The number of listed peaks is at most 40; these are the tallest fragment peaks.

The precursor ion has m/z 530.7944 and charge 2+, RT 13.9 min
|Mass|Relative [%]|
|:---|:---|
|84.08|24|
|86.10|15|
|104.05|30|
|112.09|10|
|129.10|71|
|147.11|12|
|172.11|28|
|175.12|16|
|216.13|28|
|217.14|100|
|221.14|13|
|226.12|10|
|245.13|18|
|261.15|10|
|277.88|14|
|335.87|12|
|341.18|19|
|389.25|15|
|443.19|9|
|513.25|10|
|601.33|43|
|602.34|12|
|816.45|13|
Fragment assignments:
m/z 147.11: y1
m/z 261.15: y2
m/z 389.25: y3
m/z 601.33: y5
m/z 816.45: y7
m/z 245.13: b2
m/z 129.10: y1-H2O
m/z 217.14: a2
m/z 216.13: int SK
m/z 341.18: int KPD
m/z 84.08: Imm-K-NH3
m/z 86.10: Imm-L/I
m/z 104.05: Imm-M
Sequence: MISKPDKNK
Probability: 99%
Alternative assignments: none found
Chemical formula: C45H81N13O14S
Calculated monoisotopic mass: 1059.5747 Da
Precursor error: -0.4 ppm
Matched intensity: 75%
Protein: Large ribosomal subunit protein uL18 (rplR, Q97SU6)
Position in protein: 1-9
Observed mass: 1059.574 Da

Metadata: The sample under study is from Streptococcus pneumoniae TIGR4. Digestion was done with trypsin. Which instrument? Q Exactive HF.